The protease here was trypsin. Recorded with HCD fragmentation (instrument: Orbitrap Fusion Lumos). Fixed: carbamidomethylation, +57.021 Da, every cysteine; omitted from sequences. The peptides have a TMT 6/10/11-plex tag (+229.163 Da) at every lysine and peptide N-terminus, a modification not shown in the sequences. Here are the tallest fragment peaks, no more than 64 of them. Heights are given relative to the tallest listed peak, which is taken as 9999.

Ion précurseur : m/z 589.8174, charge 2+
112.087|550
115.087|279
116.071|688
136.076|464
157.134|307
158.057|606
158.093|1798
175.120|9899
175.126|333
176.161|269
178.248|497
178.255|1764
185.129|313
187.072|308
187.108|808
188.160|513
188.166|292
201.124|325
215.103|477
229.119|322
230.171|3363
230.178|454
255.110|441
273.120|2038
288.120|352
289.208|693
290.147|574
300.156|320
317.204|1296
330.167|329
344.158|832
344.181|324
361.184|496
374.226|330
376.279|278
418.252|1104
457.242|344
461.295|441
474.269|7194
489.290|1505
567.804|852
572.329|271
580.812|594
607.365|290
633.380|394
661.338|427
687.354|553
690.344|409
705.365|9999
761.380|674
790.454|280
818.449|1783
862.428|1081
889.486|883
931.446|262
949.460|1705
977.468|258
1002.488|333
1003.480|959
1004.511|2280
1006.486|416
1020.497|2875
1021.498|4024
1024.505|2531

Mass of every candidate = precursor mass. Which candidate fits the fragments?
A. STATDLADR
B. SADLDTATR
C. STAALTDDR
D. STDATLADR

Option A, STATDLADR. Matched fragment ions of the b and y series: 14 for A, 4 for B, 10 for C and 12 for D.

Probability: 99%
Fragment ions: 112.087 imm R-NH3, 157.134 LA-CO internal, 158.093 y1-NH3, 175.120 y1, 185.129 LA internal, 187.072 AD internal, 201.124 DL-CO internal, 229.119 DL internal, 230.171 intact tag, 273.120 y2-NH3, 288.120 ATD internal, 289.208 a1, 290.147 y2, 300.156 DLA internal, 317.204 b1, 330.167 TDL internal, 344.158 y3-NH3, 361.184 y3, 418.252 b2, 457.242 y4-NH3, 461.295 a3, 474.269 y4, 489.290 b3, 572.329 b4-H2O, 580.812 p-H2O++, 687.354 b5-H2O, 690.344 y6, 705.365 b5, 761.380 y7, 790.454 a6, 818.449 b6, 862.428 y8, 889.486 b7, 1004.511 b8